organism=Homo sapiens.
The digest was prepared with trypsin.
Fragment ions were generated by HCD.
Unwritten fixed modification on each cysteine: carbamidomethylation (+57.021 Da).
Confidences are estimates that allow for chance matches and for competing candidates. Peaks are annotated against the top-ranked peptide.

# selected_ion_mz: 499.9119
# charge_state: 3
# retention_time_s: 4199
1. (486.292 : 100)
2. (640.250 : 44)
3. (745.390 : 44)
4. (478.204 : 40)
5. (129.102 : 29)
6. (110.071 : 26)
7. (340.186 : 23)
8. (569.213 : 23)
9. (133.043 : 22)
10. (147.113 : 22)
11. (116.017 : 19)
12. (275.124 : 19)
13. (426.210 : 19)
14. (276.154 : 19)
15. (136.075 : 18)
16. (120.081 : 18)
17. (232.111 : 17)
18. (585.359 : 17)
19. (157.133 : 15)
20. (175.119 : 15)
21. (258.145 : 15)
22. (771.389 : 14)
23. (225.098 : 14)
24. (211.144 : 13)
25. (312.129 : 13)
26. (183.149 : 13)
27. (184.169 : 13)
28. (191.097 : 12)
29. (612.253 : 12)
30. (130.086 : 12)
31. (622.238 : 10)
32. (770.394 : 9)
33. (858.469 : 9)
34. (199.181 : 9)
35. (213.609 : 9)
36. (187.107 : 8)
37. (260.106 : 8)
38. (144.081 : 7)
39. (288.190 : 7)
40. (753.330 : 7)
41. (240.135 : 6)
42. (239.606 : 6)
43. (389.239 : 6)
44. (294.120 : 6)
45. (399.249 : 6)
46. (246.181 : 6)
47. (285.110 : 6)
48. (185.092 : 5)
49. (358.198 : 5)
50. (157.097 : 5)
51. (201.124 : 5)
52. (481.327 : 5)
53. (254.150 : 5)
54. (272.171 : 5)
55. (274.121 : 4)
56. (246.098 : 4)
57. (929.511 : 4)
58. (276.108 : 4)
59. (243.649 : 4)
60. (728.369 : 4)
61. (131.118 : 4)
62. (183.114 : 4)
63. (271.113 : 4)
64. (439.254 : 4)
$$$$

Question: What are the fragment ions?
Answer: y1 +K 147.113, y2 +E 276.154, y3 +L 389.239, y4 +P 486.292, y4 2+ 243.649, y5 +V 585.359, y6 +C 745.390, y7 +I 858.469, y8 +A 929.511, b2 +HS 225.098, b3 +S 312.129, b5 +PC 569.213, b5 2+ 285.110, b6 +A 640.250, b7 +I 753.330, y1-H2O 129.102, y1-NH3 130.086, y2-H2O 258.145, y6-NH3 728.369, b3-H2O 294.120, b5-H2O 2+ 276.108, b6-H2O 622.238, a6 612.253, int SP-CO 157.097, int PL-CO 183.149, int SP 185.092, int PL 211.144, int CV-CO 232.111, int CV 260.106, int IC 274.121, int PLE 340.186, int VPLE 439.254, imm. H 110.071, imm. C(cam) 133.043

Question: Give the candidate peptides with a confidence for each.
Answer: HSSPCAICVPLEK
Probability correct: 99%

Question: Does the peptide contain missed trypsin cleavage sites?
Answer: None present.

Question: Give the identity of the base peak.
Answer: m/z 486.292 is identified as y4, representing the last 4 residues (PLEK), charge 1+.

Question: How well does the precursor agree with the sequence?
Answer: Since the calculated m/z is 499.9111, the error works out to +1.5 ppm.